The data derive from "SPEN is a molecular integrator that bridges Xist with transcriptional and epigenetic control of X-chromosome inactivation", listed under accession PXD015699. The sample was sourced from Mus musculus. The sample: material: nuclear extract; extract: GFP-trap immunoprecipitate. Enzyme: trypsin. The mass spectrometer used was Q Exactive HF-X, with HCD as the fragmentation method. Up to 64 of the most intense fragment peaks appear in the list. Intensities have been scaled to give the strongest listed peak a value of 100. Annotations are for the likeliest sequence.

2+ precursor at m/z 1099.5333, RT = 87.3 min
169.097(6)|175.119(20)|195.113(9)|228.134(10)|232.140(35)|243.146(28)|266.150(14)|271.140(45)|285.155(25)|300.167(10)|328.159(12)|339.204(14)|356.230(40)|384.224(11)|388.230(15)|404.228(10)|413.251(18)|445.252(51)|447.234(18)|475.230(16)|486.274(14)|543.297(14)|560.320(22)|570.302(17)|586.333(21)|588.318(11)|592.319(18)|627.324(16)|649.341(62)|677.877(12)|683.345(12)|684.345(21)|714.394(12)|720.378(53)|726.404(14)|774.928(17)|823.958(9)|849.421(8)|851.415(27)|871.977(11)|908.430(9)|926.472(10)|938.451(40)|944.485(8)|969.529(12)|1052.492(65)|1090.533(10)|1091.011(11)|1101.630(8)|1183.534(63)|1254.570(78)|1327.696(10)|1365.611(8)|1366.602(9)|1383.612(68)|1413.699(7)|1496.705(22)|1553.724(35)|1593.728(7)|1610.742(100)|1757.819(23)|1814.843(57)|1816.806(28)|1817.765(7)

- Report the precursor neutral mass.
  (m/z − 1.00728) × 2 = 2197.052 Da.

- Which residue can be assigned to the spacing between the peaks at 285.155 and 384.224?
  Taking the difference yields 99.069, in agreement with valine (V), residue mass 99.068.

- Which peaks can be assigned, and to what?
  y1 175.119
y2 232.140
y4 388.230
y5 445.252
y6 592.319
y7 649.341
y8 720.378
y9 851.415
y10 938.451
y11 1052.492
y12 1183.534
y13 1254.570
y14 1383.612
y15 1496.705
y16 1553.724
y17 1610.742
y18 1757.819
y19 1814.843
b3 228.134
b4 285.155
b5 384.224
b7 588.318
b11 944.485
y14-H2O 1365.611
y17-NH3 1593.728
b7-H2O 570.302
b8-H2O 627.324
b9-H2O 684.345
b11-H2O 926.472
a5 356.230
a7 560.320
parent-NH3^2+ 1091.011
internal GGGV 271.140

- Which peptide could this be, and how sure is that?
  IGGGVGFGGLEAMNSMAGFGGVGR
Confidence: 90%

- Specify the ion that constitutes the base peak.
  Ion y17 is the peak at m/z 1610.742: the last 17 residues (GGLEAMNSMAGFGGVGR), charge 1+.

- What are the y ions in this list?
  y1, y2, y4, y5, y6, y7, y8, y9, y10, y11, y12, y13, y14, y15, y16, y17, y18 and y19.